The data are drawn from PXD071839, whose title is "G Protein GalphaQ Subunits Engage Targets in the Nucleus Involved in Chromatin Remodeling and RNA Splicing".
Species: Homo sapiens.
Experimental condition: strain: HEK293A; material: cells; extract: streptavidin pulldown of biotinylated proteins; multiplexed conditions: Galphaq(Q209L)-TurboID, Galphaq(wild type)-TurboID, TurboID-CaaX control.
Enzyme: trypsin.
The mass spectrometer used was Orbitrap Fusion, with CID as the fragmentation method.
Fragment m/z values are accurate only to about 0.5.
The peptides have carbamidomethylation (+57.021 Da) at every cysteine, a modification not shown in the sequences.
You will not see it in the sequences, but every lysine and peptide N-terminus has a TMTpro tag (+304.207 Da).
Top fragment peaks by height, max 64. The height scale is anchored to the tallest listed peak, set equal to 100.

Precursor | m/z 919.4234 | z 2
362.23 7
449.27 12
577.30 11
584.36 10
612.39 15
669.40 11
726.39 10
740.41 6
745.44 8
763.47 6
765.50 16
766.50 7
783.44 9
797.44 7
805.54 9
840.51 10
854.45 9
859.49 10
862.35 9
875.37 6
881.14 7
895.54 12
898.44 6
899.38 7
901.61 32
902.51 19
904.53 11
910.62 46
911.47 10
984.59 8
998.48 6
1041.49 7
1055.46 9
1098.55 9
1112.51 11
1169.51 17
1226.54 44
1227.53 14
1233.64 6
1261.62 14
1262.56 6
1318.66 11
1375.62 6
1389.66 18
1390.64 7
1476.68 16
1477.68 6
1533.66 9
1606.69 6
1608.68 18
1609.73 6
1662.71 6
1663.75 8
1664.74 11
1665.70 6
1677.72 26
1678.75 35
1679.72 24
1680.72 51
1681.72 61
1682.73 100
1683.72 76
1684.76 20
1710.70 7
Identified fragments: 577.30: y7, 740.41: y8 +Y, 797.44: y9 +G, 854.45: y10 +G, 911.47: y11 +G, 998.48: y12 +S, 1055.46: y13 +G, 1112.51: y14 +G, 1169.51: y15 +G, 1226.54: y16 +G, 1389.66: y17 +Y, 1476.68: y18 +S, 362.23: b1 +G, 449.27: b2 +S, 612.39: b3 +Y, 669.40: b4 +G, 726.39: b5 +G, 783.44: b6 +G, 840.51: b7 +G, 984.59: b9 +SG, 1041.49: b10 +G, 1098.55: b11 +G, 1261.62: b12 +Y, 1318.66: b13 +G, 1375.62: b14 +G, 1663.75: b18, 765.50: b6-H2O, 584.36: a3, 899.38: a8, 1233.64: a12, 910.62: parent-H2O++, 766.50: b6-H2O 13C, 1227.53: y16 13C, 1262.56: b12 13C, 1390.64: y17 13C, 1477.68: y18 13C
Peptide call: GSYGGGGSGGGYGGGSGSR, 0.99
Theoretical neutral mass: 1836.8312 Da; Explained intensity: 42%; Bonds covered: 15 of 18; From protein: Keratin, type I cytoskeletal 9 (KRT9, P35527)